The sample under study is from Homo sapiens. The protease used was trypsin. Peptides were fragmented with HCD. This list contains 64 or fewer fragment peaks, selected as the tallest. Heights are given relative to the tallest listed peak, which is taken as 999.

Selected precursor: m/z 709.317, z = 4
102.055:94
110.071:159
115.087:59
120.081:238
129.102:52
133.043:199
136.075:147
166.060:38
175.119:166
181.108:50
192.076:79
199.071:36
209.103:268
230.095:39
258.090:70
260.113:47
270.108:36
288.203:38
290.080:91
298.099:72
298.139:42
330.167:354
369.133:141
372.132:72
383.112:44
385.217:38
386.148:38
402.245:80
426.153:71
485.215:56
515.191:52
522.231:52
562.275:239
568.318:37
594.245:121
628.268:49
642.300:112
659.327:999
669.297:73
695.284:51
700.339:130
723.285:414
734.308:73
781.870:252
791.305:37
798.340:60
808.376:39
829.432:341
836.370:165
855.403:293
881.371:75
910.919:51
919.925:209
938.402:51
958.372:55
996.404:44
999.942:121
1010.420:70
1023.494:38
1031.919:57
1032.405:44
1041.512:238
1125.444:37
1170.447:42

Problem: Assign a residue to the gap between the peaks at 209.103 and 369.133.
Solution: With a residue mass of 160.031, cysteine (C) with carbamidomethylation matches the gap of 160.030.

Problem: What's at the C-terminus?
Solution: The residue is arginine (R).

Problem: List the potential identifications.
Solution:
- AHC(+57.02)GPAELC(+57.02)EFYSRDPDGLPC(+57.02)NLR (prob. 0.99)

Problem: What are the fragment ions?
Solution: y1 (175.119), y2 (288.203), y3 (402.245), y4 (562.275), y5 (659.327), y5^2 (330.167), y7 (829.432), y9 (1041.512), y12^2 (700.339), y13^2 (781.870), y14^2 (855.403), y15^2 (919.925), y16^2 (999.942), b2 (209.103), b3 (369.133), b4 (426.153), b6 (594.245), b7 (723.285), b8 (836.370), b9 (996.404), b10 (1125.444), b18^2 (1031.919), y3-17 (385.217), y5-17 (642.300), y9-18 (1023.494), y15-18^2 (910.919), a2 (181.108), a8 (808.376), internal PC(+57.02)-28 (230.095), internal PC(+57.02) (258.090), internal PDG (270.108), internal C(+57.02)E (290.080), internal PAE (298.139), internal PC(+57.02)N (372.132), internal C(+57.02)GPA (386.148), internal LPC(+57.02)N (485.215), internal YSRD (522.231), immonium E (102.055), immonium H (110.071), immonium F (120.081), immonium C(cam) (133.043), immonium Y (136.075)

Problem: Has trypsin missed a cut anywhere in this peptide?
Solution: 1 altogether: after R14.

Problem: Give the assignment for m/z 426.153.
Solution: The ion b4 accounts for m/z 426.153: the first 4 residues (AHCG), charge 1+.